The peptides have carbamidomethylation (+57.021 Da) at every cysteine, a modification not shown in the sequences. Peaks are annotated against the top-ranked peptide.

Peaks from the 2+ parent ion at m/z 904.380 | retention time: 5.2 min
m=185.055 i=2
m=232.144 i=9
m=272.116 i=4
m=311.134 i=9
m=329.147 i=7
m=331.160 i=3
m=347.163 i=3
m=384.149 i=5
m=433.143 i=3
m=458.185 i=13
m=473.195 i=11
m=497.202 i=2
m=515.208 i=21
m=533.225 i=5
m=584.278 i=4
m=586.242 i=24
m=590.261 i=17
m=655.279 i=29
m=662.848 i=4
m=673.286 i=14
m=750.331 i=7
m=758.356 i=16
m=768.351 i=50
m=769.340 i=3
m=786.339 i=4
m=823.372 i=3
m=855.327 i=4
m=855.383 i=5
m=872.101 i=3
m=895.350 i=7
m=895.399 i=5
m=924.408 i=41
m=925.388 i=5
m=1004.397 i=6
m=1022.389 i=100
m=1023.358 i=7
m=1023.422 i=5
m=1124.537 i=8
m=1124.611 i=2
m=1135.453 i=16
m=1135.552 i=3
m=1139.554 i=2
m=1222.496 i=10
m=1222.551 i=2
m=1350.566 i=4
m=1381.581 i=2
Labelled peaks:
232.144  y2
347.163  y3
533.225  y5
590.261  y6
758.356  y8
1022.389  y10
1222.496  y12
1350.566  y14
329.147  b4
458.185  b5
515.208  b6
586.242  b7
673.286  b8
924.408  y10-H3PO4
1004.397  y10-H2O
1124.537  y12-H3PO4
311.134  b4-H2O
497.202  b6-H2O
655.279  b8-H2O
768.351  b9-H2O
855.383  p-H3PO4(2+)
433.143  internal PS[Phospho]PA
What it could be:
1. [Acetyl]-AASGEGASLPS[Phospho]PAGGEDGR [99%]
Modifications: acetylation on the N-terminus and phosphorylation on S11; Molecular formula: C69H111N22O33P; Monoisotopic mass: 1806.7422 Da; Share of listed intensity explained: 78%; Backbone bonds with an ion: 11 of 18; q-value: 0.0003; Measured neutral mass: 1806.745 Da; Order taken from the database: A1-G4, P10-S11, P12-A13, G15-E16, G18-R19

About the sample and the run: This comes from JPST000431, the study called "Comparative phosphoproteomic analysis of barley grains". Recorded for this sample: organism: Hordeum vulgare; material: seed embryo; extract: phosphopeptide enrichment (HAMMOC). The proteins had been digested by trypsin. The mass spectrometer used for acquisition was TripleTOF 5600.